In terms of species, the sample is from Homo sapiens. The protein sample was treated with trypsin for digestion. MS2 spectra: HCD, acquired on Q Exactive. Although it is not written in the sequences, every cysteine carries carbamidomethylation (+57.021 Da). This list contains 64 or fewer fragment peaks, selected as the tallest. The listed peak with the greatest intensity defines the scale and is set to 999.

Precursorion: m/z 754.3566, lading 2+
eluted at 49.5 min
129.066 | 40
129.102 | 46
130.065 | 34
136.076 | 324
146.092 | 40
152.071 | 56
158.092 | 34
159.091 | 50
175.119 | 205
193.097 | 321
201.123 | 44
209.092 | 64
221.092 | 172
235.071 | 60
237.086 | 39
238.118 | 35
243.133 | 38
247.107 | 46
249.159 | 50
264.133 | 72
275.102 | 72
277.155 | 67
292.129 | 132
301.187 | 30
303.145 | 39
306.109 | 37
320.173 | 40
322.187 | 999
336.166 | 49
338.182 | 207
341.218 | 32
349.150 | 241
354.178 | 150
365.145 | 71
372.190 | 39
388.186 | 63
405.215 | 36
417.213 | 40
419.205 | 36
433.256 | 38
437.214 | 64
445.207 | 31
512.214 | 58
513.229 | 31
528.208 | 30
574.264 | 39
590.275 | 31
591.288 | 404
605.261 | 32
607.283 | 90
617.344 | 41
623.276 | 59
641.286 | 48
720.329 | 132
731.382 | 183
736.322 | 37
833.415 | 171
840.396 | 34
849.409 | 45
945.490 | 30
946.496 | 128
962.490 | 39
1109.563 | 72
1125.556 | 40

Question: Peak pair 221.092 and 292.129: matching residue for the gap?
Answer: The residue matching the gap of 71.037 is alanine (A), residue mass 71.037.

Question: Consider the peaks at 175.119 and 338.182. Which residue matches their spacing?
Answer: With a residue mass of 163.063, tyrosine (Y) matches the gap of 163.063.

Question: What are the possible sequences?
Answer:
1) GYAGYFDLWPYR: 98%

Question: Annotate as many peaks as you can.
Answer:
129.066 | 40 unknown
129.102 | 46 unknown
130.065 | 34 unknown
136.076 | 324 immonium Y
146.092 | 40 unknown
152.071 | 56 unknown
158.092 | 34 y1-17
159.091 | 50 immonium W
175.119 | 205 y1
193.097 | 321 a2
201.123 | 44 unknown
209.092 | 64 unknown
221.092 | 172 b2
235.071 | 60 unknown
237.086 | 39 unknown
238.118 | 35 unknown
243.133 | 38 unknown
247.107 | 46 unknown
249.159 | 50 unknown
264.133 | 72 a3
275.102 | 72 unknown
277.155 | 67 unknown
292.129 | 132 b3
301.187 | 30 unknown
303.145 | 39 unknown
306.109 | 37 unknown
320.173 | 40 y2-18
322.187 | 999 unknown
336.166 | 49 unknown
338.182 | 207 y2
341.218 | 32 unknown
349.150 | 241 b4
354.178 | 150 unknown
365.145 | 71 unknown
372.190 | 39 unknown
388.186 | 63 unknown
405.215 | 36 unknown
417.213 | 40 unknown
419.205 | 36 unknown
433.256 | 38 unknown
437.214 | 64 unknown
445.207 | 31 unknown
512.214 | 58 b5
513.229 | 31 unknown
528.208 | 30 unknown
574.264 | 39 unknown
590.275 | 31 unknown
591.288 | 404 unknown
605.261 | 32 unknown
607.283 | 90 unknown
617.344 | 41 unknown
623.276 | 59 unknown
641.286 | 48 unknown
720.329 | 132 unknown
731.382 | 183 unknown
736.322 | 37 unknown
833.415 | 171 unknown
840.396 | 34 unknown
849.409 | 45 unknown
945.490 | 30 unknown
946.496 | 128 unknown
962.490 | 39 unknown
1109.563 | 72 unknown
1125.556 | 40 unknown

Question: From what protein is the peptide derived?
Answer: RNA-binding motif protein, X-linked-like-3 (RBMXL3, Q8N7X1), residues 132 to 143.